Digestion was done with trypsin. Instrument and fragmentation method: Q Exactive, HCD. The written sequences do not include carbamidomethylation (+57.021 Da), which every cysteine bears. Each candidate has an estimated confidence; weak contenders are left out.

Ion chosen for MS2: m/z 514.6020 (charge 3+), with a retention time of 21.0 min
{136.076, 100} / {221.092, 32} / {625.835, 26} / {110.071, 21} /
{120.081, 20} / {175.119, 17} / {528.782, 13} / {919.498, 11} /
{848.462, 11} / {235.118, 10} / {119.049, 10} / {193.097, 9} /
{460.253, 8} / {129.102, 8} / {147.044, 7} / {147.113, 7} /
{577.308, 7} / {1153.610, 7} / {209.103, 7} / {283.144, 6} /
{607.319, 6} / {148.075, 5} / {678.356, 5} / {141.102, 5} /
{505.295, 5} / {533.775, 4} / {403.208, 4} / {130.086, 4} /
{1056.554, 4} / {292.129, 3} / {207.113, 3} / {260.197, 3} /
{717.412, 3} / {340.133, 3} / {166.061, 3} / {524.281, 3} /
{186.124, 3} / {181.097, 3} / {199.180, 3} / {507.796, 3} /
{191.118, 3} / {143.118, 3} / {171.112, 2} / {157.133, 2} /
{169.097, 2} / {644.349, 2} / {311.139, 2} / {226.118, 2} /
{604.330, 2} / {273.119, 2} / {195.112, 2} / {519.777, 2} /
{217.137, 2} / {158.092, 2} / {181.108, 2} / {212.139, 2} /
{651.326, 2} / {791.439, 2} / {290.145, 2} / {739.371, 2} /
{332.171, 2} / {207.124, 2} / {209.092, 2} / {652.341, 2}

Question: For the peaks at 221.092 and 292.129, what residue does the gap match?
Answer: The match is alanine (A): gap 71.037, residue mass 71.037.

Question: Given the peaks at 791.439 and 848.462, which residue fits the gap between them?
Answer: Here the gap is 57.023, a match for glycine (G) with its residue mass of 57.021.

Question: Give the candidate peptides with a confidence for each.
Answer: YGAPPHAGLAFGLDR - 99%

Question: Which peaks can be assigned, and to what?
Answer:
175.119 → y1
290.145 → y2
460.253 → y4
607.319 → y5
678.356 → y6
791.439 → y7
848.462 → y8
919.498 → y9
1056.554 → y10
528.782 → y10^2
1153.610 → y11
577.308 → y11^2
625.835 → y12^2
221.092 → b2
292.129 → b3
158.092 → y1-NH3
273.119 → y2-NH3
519.777 → y10-H2O^2
193.097 → a2
141.102 → internal AP-CO
143.118 → internal GL-CO
169.097 → internal AP
171.112 → internal GL
181.108 → internal HA-CO
195.112 → internal PP
207.124 → internal PH-CO
209.103 → internal HA
226.118 → internal GAP
235.118 → internal PH
332.171 → internal PPH
403.208 → internal APPH
110.071 → immonium H
120.081 → immonium F
136.076 → immonium Y

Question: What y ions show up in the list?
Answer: y1, y2, y4, y5, y6, y7, y8, y9, y10, y11 and y12.